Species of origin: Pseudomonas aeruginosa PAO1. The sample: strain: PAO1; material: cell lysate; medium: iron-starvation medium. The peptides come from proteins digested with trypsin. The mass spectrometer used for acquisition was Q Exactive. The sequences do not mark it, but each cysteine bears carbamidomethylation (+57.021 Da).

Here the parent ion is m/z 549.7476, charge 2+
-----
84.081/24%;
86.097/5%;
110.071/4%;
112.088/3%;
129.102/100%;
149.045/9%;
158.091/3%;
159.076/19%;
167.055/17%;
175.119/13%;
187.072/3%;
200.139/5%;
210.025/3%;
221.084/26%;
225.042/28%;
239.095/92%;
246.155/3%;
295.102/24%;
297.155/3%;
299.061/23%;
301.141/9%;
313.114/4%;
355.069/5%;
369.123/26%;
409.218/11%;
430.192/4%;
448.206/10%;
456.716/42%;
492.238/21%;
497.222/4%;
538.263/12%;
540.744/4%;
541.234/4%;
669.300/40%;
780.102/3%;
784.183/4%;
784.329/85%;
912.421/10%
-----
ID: DAKDMEYAR
Est. probability: 0.99
PTMs: none; Monoisotopic mass: 1097.4812 Da; Intensity explained: 45%; From protein: Pyruvate kinase (pykA, Q9HW72); Position in protein: 198-206; Species: Pseudomonas aeruginosa; Observed mass: 1097.481 Da
Identified fragments: 784.329 -> y6; 456.716 -> y7(2+); 669.300 -> y5; 84.081 -> immonium K-17; 492.238 -> y8(2+); 159.076 -> a2; 175.119 -> y1; 538.263 -> y4; 409.218 -> y3; 448.206 -> y7-17(2+); 912.421 -> y7; 200.139 -> int AK; 430.192 -> b4; 540.744 -> prec-18(2+); 541.234 -> prec-17(2+); 297.155 -> b3-18; 187.072 -> b2; 158.091 -> y1-17; 246.155 -> y2; 112.088 -> immonium R-17